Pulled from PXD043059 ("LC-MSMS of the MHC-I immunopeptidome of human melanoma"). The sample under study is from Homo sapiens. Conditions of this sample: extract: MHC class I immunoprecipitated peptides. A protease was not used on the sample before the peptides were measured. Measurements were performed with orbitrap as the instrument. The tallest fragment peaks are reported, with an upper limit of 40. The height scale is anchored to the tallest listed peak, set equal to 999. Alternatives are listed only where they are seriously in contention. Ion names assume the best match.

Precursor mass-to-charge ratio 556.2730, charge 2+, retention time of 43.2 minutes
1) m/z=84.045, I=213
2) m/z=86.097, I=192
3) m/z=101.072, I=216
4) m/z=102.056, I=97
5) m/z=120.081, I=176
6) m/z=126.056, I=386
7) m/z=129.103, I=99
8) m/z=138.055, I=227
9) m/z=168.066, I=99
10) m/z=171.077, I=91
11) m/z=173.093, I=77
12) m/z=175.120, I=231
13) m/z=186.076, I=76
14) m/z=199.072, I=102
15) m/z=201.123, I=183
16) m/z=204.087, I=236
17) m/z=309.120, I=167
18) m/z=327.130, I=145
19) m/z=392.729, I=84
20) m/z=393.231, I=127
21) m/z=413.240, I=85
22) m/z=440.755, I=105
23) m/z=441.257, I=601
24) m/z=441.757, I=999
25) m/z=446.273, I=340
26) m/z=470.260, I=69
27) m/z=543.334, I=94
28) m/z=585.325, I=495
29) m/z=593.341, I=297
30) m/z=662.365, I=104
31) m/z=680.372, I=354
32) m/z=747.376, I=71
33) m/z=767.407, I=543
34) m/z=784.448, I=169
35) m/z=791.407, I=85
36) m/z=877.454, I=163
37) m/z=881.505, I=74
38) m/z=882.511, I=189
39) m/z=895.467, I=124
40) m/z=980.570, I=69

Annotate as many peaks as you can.
y7: 767.407
y6: 680.372
y4: 446.273
y5: 593.341
y1: 175.120
imm Q: 101.072
imm E-H2O: 84.045
imm L/I: 86.097
imm F: 120.081
y8-H2O: 877.454
b3-H2O: 327.130
y8: 895.467
y6-H2O: 662.365
b2-H2O: 199.072
a1: 102.056

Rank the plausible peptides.
- ESQSSFGTLR (confidence 99%)

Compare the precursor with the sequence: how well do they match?
+0.8 ppm, based on a calculated m/z of 556.2726.